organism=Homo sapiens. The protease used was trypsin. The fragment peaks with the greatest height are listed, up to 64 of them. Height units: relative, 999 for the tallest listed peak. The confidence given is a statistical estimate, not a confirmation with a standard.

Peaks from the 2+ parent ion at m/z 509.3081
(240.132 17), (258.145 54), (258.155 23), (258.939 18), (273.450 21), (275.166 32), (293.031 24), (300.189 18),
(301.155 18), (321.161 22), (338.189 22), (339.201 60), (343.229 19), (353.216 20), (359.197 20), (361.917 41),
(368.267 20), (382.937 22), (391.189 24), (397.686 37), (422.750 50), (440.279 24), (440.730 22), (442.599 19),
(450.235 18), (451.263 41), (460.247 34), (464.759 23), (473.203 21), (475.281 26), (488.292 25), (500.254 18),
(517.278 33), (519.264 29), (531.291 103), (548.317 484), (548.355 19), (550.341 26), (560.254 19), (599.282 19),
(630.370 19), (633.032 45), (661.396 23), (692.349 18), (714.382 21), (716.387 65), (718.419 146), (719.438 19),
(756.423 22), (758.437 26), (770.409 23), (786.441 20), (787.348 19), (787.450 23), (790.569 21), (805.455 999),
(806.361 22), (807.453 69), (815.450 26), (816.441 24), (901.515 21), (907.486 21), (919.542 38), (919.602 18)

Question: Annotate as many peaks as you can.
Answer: 240.132 [int ISG-H2O], 258.145 [int ISG], 300.189 [b3+], 339.201 [b4-H2O+], 451.263 [y3+], 531.291 [y4-NH3+], 548.317 [y4+], 661.396 [y5+], 718.419 [y6+], 787.450 [y7-H2O+], 805.455 [y7+], 901.515 [y8-NH3+]

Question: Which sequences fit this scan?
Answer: VISGIPIYR
P(correct): 99%

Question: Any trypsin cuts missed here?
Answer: No.

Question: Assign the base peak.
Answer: The ion observed at m/z 805.455 is y7+. It represents the last 7 residues (SGIPIYR), charge 1+.